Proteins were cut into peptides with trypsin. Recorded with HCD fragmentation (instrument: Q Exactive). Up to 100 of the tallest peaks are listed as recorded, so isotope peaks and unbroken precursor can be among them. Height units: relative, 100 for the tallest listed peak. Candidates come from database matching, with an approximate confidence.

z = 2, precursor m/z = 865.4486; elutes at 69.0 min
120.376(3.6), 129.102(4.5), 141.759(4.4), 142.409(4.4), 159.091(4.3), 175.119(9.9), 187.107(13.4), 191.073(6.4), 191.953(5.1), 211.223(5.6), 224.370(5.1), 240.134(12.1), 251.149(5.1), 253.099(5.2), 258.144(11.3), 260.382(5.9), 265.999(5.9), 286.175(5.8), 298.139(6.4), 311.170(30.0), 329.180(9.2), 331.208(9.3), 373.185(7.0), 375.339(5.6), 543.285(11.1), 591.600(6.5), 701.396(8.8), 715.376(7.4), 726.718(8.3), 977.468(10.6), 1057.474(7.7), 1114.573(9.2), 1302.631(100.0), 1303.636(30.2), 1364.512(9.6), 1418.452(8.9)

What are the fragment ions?
1302.631 y12
1303.636 y12 13C
187.107 b2
240.134 AAP internal
258.144 SVA internal
543.285 y5
977.468 y9
175.119 y1
331.208 y3
329.180 SVAA internal
715.376 y7
298.139 APE internal
286.175 b3

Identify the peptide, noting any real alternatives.
1) VSVAAPEVDFTAPDGVR (prob. 90%)

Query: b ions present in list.
b2 and b3.

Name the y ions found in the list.
y1, y3, y5, y7, y9 and y12.

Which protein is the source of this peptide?
DUF1015 domain-containing protein (THSYN_09250, A0A2K8U6C7), residues 164 to 180.

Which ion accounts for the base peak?
The signal at m/z 1302.631 is annotated y12: the last 12 residues (PEVDFTAPDGVR), charge 1+.